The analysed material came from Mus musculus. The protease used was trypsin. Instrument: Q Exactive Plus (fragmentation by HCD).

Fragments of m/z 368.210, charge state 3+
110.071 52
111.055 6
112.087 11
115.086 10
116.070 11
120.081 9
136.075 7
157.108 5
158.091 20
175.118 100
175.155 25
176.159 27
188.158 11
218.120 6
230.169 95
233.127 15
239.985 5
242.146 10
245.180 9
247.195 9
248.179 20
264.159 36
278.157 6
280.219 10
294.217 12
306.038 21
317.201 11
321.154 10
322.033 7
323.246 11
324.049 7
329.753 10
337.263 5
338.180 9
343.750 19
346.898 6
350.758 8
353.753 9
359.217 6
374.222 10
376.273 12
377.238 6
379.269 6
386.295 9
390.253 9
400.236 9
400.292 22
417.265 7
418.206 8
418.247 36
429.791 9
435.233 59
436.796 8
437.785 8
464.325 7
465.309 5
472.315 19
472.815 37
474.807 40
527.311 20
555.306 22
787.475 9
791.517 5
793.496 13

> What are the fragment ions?
- y1 +R, 175.118
- y2 +Y, 338.180
- y3 +P, 435.233
- y3^2, 218.120
- b1 +[TMT6plex]-S, 317.201
- b2 +T, 418.247
- b3 +H, 555.306
- b3^2, 278.157
- y1-H2O, 157.108
- y1-NH3, 158.091
- y2-NH3, 321.154
- y3-NH3, 418.206
- b2-H2O, 400.236
- b5-H2O^2, 374.222
- a2, 390.253
- a3, 527.311
- immonium H, 110.071
- immonium R-NH3, 112.087
- immonium Y, 136.075
- intact tag, 230.169

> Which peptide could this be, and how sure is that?
[TMT6plex]-STHIPYR (0.95)

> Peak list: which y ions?
y1, y2 and y3.

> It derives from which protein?
Kinesin-like protein KIF3B (Kif3b, Q61771), residues 287 to 293 (not unique: other genes encoding it, 1).

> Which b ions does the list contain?
b1, b2 and b3.

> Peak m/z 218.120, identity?
The ion at m/z 218.120 is y3^2, corresponding to the last 3 residues (PYR), charge 2+.